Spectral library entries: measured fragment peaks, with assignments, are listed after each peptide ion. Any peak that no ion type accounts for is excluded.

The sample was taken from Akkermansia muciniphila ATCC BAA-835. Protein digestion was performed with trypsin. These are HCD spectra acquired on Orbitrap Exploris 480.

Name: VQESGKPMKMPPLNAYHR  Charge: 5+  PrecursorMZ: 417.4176
104.05 (2189) "immonium M",
110.07 (903) "immonium H",
136.08 (3112) "immonium Y",
175.12 (2036) "y1",
183.15 (1376) "PL-CO internal",
186.12 (807) "GK internal",
211.11 (749) "b2-NH3",
211.14 (707) "PL internal",
228.13 (1802) "b2",
273.64 (587) "y4^2",
312.18 (1817) "y2",
323.17 (3288) "y8^3",
357.19 (1279) "KPM internal",
427.22 (1103) "y7-NH3^2",
435.73 (4846) "y7^2",
475.24 (2008) "y3",
484.26 (9999) "y8^2",
546.28 (2390) "y4",
549.77 (590) "y9^2",
576.30 (509) "y15^3",
643.30 (587) "y5-NH3",
660.32 (4748) "y5",
773.40 (1417) "y6",
870.45 (2195) "y7",
967.51 (709) "y8"
Assignment confidence: near certain